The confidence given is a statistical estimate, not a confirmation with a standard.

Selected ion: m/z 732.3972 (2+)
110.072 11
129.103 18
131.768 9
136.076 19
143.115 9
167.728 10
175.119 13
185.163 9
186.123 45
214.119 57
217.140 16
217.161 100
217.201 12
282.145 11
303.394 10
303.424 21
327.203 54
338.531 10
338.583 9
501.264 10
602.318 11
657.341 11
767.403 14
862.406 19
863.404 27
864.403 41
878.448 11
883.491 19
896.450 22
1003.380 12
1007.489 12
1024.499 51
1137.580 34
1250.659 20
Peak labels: 767.403 = y6, 896.450 = y7, 1024.499 = y8, 1137.580 = y9, 1250.659 = y10, 214.119 = b2, 327.203 = b3, 129.103 = y1-H2O, 878.448 = y7-H2O, 1007.489 = y8-NH3, 186.123 = a2
Possible identities:
- NVLIQESETFRK - probable
Backbone bonds with an ion: 5 of 11; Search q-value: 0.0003; Organism: Homo sapiens; Observed mass: 1462.780 Da; Residues the ladder does not order: N1-V2, S7-K12

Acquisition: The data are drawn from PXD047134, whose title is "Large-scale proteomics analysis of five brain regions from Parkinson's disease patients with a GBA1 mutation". Sample origin: Homo sapiens. Experimental condition: material: brain tissue; clinical group: idiopathic Parkinson's disease. Cleaved with trypsin. The instrument was Q Exactive HF, and the fragmentation method was HCD.